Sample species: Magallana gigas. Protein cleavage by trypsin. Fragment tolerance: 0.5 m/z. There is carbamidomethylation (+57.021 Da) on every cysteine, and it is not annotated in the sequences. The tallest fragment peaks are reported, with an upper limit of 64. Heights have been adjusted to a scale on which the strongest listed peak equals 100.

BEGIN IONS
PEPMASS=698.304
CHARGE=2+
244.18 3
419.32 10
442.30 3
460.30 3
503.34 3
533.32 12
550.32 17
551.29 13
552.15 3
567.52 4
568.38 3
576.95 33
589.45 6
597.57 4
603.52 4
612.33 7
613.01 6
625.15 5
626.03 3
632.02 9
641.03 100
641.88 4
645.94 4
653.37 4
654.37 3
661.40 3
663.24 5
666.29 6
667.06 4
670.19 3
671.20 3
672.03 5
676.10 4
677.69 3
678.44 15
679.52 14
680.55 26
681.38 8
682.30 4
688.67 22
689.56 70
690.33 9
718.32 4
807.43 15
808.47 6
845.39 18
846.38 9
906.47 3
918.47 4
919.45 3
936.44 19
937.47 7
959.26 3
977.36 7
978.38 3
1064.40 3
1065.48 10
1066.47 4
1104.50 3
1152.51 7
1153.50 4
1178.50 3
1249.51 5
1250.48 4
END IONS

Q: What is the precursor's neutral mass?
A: Neutral mass: 1394.593 Da; formula: (m/z − 1.00728) × 2.

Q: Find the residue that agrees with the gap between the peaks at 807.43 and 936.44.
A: Gap 129.01: glutamate (E), residue mass 129.04.

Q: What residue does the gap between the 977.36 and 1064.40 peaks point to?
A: Difference 87.04, in line with serine (S) (residue mass 87.03).

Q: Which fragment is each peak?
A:
- y4, 419.32
- y5, 550.32
- y6, 678.44
- y7, 807.43
- y8, 936.44
- y9, 1065.48
- y10, 1152.51
- y10++, 576.95
- y11++, 612.33
- y12++, 641.03
- b3, 244.18
- b7, 718.32
- b8, 846.38
- b9, 977.36
- b10, 1064.40
- b11, 1178.50
- b12, 1249.51
- y6-NH3, 661.40
- y8-H2O, 918.47
- y12-H2O++, 632.02
- b5-H2O, 442.30
- y9++ or y5-NH3, 533.32
- prec-H2O++, 689.56
- y7 M+1, 808.47
- y8 M+1, 937.47
- b9 M+1, 978.38
- y9 M+1, 1066.47
- y10 M+1, 1153.50
- b12 M+1, 1250.48

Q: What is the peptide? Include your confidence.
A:
* DGASEEEKMSNAK 99%

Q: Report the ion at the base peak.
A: Peak m/z 641.03 -> y12++: the last 12 residues (GASEEEKMSNAK), charge 2+.

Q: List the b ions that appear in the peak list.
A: b3, b7, b8, b9, b10, b11 and b12.